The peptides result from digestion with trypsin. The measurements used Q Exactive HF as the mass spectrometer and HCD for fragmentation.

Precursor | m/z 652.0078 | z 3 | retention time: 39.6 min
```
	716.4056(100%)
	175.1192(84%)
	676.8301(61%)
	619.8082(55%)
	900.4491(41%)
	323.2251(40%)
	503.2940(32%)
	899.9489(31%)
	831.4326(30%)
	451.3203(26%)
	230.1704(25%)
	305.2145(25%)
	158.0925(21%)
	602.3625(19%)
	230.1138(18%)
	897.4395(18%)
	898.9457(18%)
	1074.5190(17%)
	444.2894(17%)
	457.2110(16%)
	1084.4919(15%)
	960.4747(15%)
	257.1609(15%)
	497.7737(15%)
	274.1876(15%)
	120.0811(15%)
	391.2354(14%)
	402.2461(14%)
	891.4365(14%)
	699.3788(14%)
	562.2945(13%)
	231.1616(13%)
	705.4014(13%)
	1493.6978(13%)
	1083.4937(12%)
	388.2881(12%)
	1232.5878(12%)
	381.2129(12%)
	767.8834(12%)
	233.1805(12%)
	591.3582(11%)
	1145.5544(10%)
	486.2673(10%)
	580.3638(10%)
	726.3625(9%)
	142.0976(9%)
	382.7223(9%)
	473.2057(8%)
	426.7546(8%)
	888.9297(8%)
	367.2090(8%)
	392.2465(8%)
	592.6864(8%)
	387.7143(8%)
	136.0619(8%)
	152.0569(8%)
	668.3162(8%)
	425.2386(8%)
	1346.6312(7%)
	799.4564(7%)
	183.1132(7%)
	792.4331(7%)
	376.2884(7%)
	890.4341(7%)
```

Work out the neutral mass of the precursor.
That works out to 1953.002 Da: (m/z − 1.00728) × 3.

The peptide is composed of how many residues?
Residue count: 14.

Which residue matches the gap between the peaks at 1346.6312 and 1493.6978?
Gap: 147.0666 | Match: phenylalanine (F) | Residue mass: 147.0684

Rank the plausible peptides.
[TMTpro]-RFNSANEDNVTQVR (confident, 99%)

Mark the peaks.
y6 at 716.4056, y1 at 175.1192, b9^2 at 676.8301, b8^2 at 619.8082, y4 at 503.2940, y7 at 831.4326, tag ion at 305.2145, y1-NH3 at 158.0925, y5 at 602.3625, int. TQ at 230.1138, y9 at 1074.5190, y8 at 960.4747, y2-NH3 at 257.1609, b6^2 at 497.7737, y2 at 274.1876, F immonium at 120.0811, y3 at 402.2461, y6-NH3 at 699.3788, b7^2 at 562.2945, b1^2 at 231.1616, b3-NH3 at 705.4014, y13 at 1493.6978, y11 at 1232.5878, b11-H2O^2 at 767.8834, b2-NH3 at 591.3582, y10 at 1145.5544, y4-NH3 at 486.2673, b10^2 at 726.3625, b9-NH3^2 at 668.3162, y12 at 1346.6312, b4-NH3 at 792.4331

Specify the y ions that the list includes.
y1, y2, y3, y4, y5, y6, y7, y8, y9, y10, y11, y12 and y13.

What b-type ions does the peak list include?
b1, b6, b7, b8, b9 and b10.